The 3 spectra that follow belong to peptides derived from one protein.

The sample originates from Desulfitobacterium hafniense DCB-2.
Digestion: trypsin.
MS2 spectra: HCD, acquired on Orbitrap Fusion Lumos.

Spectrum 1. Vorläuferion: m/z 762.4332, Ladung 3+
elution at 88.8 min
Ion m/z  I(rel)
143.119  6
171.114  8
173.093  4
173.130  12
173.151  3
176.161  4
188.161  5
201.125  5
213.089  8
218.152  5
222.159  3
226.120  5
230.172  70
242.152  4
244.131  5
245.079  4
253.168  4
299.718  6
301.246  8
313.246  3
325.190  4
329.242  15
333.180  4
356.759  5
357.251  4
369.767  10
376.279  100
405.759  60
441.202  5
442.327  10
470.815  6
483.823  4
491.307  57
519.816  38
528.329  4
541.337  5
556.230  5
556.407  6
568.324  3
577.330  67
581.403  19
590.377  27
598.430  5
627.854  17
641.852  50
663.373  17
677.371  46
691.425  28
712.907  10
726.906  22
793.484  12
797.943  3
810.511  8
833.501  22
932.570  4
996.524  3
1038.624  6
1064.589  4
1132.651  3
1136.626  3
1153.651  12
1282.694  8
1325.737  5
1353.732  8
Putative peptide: [TMT6plex]-VIRPDLDDEAVAATVDK[TMT6plex] - near certain, 99%
Annotated peaks:
- y1 +K[TMT6plex], 376.28
- y2 +D, 491.31
- y3 +V, 590.38
- y4 +T, 691.43
- y6 +AA, 833.50
- y7 +V, 932.57
- y9 +EA, 1132.65
- b1 +[TMT6plex]-V, 329.24
- b2 +I, 442.33
- b3 +R, 598.43
- b3 2+, 299.72
- b5 +PD, 810.51
- b5 2+, 405.76
- b7 +LD, 1038.62
- b7 2+, 519.82
- b8 +D, 1153.65
- b8 2+, 577.33
- b9 +E, 1282.69
- b9 2+, 641.85
- b10 +A, 1353.73
- b10 2+, 677.37
- b11 2+ +V, 726.91
- b13 2+ +AA, 797.94
- b3-NH3, 581.40
- b5-NH3, 793.48
- b8-NH3, 1136.63
- b8-H2O 2+, 568.32
- a1, 301.25
- a10, 1325.74
- AV-CO internal, 143.12
- AV internal, 171.11
- AT internal, 173.09
- TV-CO internal, 173.13
- TV internal, 201.13
- PD internal, 213.09
- AAT-H2O internal, 226.12
- AVA internal, 242.15
- AAT internal, 244.13
- DE internal, 245.08
- PDLD internal, 441.20
- PDLDD internal, 556.23
- cleaved tag, 230.17

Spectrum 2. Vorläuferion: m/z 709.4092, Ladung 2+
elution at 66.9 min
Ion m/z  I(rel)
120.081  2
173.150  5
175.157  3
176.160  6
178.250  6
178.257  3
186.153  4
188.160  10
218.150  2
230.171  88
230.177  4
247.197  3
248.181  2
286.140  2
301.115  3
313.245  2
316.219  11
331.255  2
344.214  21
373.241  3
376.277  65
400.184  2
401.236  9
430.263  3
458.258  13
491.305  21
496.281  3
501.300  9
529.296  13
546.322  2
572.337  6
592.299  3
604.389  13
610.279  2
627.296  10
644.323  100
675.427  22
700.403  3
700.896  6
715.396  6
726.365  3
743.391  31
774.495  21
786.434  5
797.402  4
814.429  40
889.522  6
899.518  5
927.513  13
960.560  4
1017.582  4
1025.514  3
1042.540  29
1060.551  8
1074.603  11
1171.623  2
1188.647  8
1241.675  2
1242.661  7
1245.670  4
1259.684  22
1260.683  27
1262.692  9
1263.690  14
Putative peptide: [TMT6plex]-NGGADVAIDK[TMT6plex] - near certain, 99%
Annotated peaks:
- y1 +K[TMT6plex], 376.28
- y2 +D, 491.31
- y3 +I, 604.39
- y4 +A, 675.43
- y5 +V, 774.50
- y6 +D, 889.52
- y7 +A, 960.56
- y8 +G, 1017.58
- y9 +G, 1074.60
- b1 +[TMT6plex]-N, 344.21
- b2 +G, 401.24
- b3 +G, 458.26
- b4 +A, 529.30
- b5 +D, 644.32
- b6 +V, 743.39
- b7 +A, 814.43
- b8 +I, 927.51
- b9 +D, 1042.54
- b5-NH3, 627.30
- b6-NH3, 726.37
- b7-NH3, 797.40
- b9-NH3, 1025.51
- a1, 316.22
- a2, 373.24
- a3, 430.26
- a4, 501.30
- a6, 715.40
- a7, 786.43
- a8, 899.52
- parent-H2O 2+, 700.40
- parent-NH3 2+, 700.90
- ADV internal, 286.14
- GGAD internal, 301.12
- cleaved tag, 230.17

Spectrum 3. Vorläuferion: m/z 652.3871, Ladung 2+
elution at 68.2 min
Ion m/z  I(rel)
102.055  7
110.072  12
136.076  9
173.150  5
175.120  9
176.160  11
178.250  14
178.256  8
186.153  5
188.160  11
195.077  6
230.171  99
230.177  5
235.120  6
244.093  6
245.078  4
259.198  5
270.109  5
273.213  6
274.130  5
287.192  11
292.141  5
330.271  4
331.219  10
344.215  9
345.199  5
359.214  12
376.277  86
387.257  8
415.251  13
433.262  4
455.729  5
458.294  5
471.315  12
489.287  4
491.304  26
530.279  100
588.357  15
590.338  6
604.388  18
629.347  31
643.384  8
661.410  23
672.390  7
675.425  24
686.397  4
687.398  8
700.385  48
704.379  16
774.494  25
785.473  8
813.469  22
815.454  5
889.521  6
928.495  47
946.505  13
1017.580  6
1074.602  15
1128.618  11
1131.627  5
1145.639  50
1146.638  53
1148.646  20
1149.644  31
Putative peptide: [TMT6plex]-GGADVAIDK[TMT6plex] - near certain, 99%
Annotated peaks:
- y1 +K[TMT6plex], 376.28
- y2 +D, 491.30
- y3 +I, 604.39
- y4 +A, 675.43
- y5 +V, 774.49
- y6 +D, 889.52
- y8 +GA, 1017.58
- b1 +[TMT6plex]-G, 287.19
- b2 +G, 344.22
- b3 +A, 415.25
- b4 +D, 530.28
- b5 +V, 629.35
- b6 +A, 700.39
- b7 +I, 813.47
- b8 +D, 928.50
- a1, 259.20
- a3, 387.26
- a6, 672.39
- a7, 785.47
- parent-H2O 2+, 643.38
- GAD internal, 244.09
- cleaved tag, 230.17

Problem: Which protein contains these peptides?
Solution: Small ribosomal subunit protein bS6 (rpsF, B8G0J4).

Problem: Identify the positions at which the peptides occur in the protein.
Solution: VIRPDLDDEAVAATVDK (9-25), NGGADVAIDK (33-42), GGADVAIDK (34-42).

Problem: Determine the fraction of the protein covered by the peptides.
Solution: In residues: 27 of 95, or 28%.